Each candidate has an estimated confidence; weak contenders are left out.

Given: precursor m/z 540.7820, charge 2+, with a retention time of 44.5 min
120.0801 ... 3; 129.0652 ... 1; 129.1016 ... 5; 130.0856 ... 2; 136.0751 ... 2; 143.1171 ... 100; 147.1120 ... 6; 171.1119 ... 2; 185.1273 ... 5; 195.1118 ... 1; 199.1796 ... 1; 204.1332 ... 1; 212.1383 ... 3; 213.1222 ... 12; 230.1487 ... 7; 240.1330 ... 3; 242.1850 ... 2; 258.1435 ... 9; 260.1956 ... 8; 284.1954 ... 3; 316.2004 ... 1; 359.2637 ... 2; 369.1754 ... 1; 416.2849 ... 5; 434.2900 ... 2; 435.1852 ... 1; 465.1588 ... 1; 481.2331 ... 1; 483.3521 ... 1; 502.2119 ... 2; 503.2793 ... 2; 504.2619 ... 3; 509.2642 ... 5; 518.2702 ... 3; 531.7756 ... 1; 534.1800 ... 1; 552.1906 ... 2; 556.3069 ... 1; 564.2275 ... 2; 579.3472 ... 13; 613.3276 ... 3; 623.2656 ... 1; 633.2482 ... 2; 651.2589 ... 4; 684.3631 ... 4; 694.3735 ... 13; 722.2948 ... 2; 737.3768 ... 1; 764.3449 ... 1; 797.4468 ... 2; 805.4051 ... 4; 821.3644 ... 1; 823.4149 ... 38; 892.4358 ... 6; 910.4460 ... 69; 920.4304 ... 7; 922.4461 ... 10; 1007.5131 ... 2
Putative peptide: (cam)-LSEDYGVLK (likely, 75%)
Fragment matches: y1 at 147.1120 | y2 at 260.1956 | y3 at 359.2637 | y4 at 416.2849 | y5 at 579.3472 | y6 at 694.3735 | y7 at 823.4149 | y8 at 910.4460 | b1 at 171.1119 | b2 at 258.1435 | b4 at 502.2119 | b6 at 722.2948 | b7 at 821.3644 | y1-H2O at 129.1016 | y1-NH3 at 130.0856 | y2-H2O at 242.1850 | y7-H2O at 805.4051 | y8-H2O at 892.4358 | b2-H2O at 240.1330 | b3-H2O at 369.1754 | a1 at 143.1171 | a2 at 230.1487 | precursor-H2O++ at 531.7756 | internal DYGV at 435.1852 | internal EDYG at 465.1588 | Imm-Y at 136.0751

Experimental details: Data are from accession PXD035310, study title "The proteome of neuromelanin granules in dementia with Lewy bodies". Sampled organism(s): Homo sapiens. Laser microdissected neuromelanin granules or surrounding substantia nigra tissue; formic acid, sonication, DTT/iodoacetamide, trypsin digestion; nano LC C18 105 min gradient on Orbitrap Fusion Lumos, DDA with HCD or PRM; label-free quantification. Cleaved with trypsin. MS instrument: Orbitrap Fusion Lumos | fragmentation: HCD.